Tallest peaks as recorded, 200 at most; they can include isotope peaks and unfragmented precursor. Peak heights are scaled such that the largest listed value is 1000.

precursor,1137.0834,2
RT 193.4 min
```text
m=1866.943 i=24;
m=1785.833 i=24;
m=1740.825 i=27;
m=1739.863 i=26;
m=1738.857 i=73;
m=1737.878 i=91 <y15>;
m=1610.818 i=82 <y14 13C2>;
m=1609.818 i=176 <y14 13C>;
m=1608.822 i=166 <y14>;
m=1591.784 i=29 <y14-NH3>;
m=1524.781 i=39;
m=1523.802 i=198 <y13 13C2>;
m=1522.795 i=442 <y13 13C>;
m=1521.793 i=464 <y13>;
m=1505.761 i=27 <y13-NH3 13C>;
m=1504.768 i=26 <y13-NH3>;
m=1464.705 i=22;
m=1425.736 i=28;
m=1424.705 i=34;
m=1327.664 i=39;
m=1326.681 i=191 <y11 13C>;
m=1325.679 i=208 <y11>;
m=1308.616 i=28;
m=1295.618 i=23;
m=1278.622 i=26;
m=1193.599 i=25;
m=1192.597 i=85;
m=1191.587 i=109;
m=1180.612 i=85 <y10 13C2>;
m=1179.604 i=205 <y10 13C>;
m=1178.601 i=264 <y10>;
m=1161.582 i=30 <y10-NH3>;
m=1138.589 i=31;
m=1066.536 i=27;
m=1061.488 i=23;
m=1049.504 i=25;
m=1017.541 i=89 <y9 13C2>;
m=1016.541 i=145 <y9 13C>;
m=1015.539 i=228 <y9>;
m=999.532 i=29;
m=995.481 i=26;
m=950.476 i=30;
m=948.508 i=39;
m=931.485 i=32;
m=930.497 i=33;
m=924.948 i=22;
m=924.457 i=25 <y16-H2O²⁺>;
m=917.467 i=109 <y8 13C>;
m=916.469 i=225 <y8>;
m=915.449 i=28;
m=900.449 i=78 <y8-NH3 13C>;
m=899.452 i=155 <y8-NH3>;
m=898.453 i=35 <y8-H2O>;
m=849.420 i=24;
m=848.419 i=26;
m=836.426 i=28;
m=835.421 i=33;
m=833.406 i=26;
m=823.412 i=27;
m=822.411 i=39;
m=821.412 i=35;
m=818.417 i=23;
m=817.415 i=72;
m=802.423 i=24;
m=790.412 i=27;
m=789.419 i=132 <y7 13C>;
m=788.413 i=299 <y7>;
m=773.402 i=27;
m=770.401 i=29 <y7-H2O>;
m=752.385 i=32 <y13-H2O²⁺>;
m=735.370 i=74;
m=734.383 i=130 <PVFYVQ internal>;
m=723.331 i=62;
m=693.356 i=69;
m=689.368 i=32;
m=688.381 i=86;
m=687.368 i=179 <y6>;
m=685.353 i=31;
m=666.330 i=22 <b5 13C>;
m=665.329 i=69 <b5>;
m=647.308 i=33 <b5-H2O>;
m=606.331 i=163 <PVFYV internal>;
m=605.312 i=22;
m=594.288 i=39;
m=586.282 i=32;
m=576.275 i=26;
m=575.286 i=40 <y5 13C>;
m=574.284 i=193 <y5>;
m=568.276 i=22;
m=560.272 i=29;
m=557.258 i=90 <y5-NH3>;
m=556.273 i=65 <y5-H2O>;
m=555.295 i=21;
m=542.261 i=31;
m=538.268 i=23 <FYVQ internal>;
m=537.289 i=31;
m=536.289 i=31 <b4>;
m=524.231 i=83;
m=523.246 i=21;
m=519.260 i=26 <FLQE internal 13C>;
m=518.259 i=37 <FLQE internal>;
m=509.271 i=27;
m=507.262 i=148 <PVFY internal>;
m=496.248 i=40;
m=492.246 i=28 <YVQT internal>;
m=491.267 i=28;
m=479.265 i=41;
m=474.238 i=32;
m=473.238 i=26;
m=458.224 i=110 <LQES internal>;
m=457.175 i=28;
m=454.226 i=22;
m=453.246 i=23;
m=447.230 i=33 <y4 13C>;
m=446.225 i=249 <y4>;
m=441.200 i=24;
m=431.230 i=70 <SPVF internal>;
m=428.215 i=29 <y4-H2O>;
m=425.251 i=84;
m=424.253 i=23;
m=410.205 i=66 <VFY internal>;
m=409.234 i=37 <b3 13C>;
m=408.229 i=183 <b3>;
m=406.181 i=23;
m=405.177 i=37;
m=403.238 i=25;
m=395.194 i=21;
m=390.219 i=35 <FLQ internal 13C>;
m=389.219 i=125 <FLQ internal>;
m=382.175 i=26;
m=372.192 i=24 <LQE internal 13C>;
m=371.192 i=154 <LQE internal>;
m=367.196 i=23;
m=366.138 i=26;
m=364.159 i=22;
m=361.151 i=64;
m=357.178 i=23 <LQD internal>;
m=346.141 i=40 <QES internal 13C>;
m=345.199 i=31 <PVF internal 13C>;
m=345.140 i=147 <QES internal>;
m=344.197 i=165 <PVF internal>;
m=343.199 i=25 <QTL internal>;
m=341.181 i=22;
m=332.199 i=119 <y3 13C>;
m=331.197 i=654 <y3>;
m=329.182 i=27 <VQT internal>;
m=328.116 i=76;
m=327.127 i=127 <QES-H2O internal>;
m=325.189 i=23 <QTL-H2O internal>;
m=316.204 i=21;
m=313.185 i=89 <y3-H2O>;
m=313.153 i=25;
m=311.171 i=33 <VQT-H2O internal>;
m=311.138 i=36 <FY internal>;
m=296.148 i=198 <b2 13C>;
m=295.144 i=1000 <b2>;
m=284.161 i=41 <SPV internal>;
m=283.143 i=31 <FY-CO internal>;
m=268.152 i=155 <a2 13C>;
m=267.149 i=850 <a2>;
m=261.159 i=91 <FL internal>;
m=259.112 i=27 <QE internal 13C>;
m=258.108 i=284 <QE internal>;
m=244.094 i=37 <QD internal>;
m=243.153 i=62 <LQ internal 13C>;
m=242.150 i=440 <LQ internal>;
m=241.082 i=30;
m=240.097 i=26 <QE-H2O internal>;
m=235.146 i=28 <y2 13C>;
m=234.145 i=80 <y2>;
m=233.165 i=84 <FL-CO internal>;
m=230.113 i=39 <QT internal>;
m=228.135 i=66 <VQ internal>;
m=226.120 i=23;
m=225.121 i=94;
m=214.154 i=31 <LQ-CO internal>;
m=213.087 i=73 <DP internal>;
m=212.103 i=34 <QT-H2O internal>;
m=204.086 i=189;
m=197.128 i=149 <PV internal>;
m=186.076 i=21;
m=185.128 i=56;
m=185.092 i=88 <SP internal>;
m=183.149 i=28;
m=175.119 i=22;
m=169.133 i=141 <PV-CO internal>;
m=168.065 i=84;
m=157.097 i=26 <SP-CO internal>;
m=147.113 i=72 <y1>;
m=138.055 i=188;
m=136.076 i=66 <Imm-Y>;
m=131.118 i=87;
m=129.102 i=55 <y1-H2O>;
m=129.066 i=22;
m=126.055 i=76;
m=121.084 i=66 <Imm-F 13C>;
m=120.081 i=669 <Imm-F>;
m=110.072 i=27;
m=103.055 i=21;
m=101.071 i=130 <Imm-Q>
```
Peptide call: FFLQESPVFYVQTLQDPSK, firm, 99%
Molecular formula: C108H157N23O31
Organism: Homo sapiens
Precursor neutral mass: 2272.152 Da
Residues the ladder does not order: P7-V8

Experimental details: Origin (species): Homo sapiens. Conditions of this sample: material: breast tumour tissue (FFPE) spiked with super-SILAC mix. Protein cleavage by trypsin. Precursors were fragmented using HCD.